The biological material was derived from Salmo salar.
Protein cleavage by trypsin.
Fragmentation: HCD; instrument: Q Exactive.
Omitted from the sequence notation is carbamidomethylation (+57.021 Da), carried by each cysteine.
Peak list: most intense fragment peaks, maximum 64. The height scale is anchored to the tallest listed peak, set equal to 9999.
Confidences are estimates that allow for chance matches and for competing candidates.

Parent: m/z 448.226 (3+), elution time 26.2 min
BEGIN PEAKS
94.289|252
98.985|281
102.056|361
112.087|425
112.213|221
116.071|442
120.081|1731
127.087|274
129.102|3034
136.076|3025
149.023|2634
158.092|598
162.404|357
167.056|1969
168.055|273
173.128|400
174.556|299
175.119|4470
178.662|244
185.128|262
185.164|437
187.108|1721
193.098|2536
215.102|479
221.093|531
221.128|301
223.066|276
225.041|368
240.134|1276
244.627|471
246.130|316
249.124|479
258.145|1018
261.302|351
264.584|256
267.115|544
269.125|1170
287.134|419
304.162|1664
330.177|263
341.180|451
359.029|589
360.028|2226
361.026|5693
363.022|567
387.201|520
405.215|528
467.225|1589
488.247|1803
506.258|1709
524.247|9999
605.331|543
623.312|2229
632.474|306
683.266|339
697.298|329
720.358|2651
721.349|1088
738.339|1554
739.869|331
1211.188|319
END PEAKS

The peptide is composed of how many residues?
Residue count: 11.

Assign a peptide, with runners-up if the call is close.
#1 KEFTVDVGYER (99%)

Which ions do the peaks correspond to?
524.25 [y4], 175.12 [y1], 136.08 [Y immonium], 720.36 [b6], 193.10 [internal-GY-CO], 623.31 [y5], 488.25 [b4-H2O], 120.08 [F immonium], 187.11 [internal-VD-CO], 506.26 [b4], 304.16 [y2], 467.23 [y3], 738.34 [y6], 240.13 [b2-H2O], 258.15 [b2], 158.09 [y1-NH3], 605.33 [b5], 221.09 [internal-GY], 405.22 [b3], 387.20 [b3-H2O], 249.12 [internal-FT], 215.10 [internal-VD], 244.63 [b4-H2O 2+], 112.09 [R-NH3 immonium], 287.13 [y2-NH3], 102.06 [E immonium], 221.13 [internal-FT-CO]

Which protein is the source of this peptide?
Actin-related protein 3 (LOC106586112, A0A1S3PL98), residues 261 to 271 (not unique: other genes encoding it, 1).

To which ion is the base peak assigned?
m/z 524.247, ion y4, the last 4 residues (GYER), charge 1+.

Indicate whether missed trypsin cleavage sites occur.
Missed after K1; count 1.